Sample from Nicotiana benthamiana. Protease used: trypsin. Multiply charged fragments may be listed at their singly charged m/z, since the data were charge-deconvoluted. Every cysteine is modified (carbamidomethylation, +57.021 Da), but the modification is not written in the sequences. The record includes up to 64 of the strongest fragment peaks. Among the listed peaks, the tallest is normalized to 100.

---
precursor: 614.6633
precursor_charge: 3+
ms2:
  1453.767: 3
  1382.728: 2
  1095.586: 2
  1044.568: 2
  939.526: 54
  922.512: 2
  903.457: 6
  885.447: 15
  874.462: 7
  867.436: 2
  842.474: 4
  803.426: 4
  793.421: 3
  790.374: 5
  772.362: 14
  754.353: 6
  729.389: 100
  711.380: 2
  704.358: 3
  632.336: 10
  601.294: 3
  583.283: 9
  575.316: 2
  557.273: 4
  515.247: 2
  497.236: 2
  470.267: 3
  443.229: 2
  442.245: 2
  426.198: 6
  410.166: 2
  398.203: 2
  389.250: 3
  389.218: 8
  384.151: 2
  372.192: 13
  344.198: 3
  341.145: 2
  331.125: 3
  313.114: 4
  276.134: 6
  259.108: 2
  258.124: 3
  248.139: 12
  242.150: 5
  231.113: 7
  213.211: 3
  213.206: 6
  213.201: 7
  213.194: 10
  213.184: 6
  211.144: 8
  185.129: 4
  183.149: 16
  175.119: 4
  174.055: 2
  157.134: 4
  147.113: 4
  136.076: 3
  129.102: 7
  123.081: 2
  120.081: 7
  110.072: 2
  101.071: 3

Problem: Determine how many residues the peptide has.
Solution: It has 18 residues.

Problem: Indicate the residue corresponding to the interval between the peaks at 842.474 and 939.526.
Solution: The two peaks differ by 97.052; this matches proline (P), residue mass 97.053.

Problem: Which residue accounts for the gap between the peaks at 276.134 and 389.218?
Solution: Observed 113.084, residue mass 113.084, matched to leucine or isoleucine (L/I).

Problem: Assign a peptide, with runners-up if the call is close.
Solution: QFLAN[+0.9840]GGTLPLPGGENKK
P(correct): 95%

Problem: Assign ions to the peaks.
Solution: a1 at 101.071, immonium F at 120.081, y1-H2O at 129.102, y1 at 147.113, int. LA-CO at 157.134, int. LP-CO at 183.149, int. LA at 185.129, int. LP at 211.144, a2 at 248.139, b2-H2O at 258.124, b2-NH3 at 259.108, b2 at 276.134, int. N[+0.9840]GGT at 331.125, int. PGGE at 341.145, b3-NH3 at 372.192, b3 at 389.218, y3 at 389.250, b4-H2O at 442.245, b4-NH3 at 443.229, y9++ at 470.267, b5-H2O at 557.273, y5 at 575.316, int. PGGENK at 583.283, y6 at 632.336, y7-H2O at 711.380, y7 at 729.389, b8-H2O at 772.362, b8 at 790.374, y8 at 842.474, b9-H2O at 885.447, b9 at 903.457, y9 at 939.526, b11-H2O at 1095.586, y14 at 1382.728, y15 at 1453.767

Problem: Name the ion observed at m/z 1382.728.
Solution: The signal at m/z 1382.728 is annotated y14: the last 14 residues (NGGTLPLPGGENKK), charge 1+.

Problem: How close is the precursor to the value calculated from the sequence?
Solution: The calculated m/z is 614.6634, so the error is -0.1 ppm.

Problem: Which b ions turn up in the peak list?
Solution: b2, b3, b8 and b9.

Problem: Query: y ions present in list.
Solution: y1, y3, y5, y6, y7, y8, y9, y14 and y15.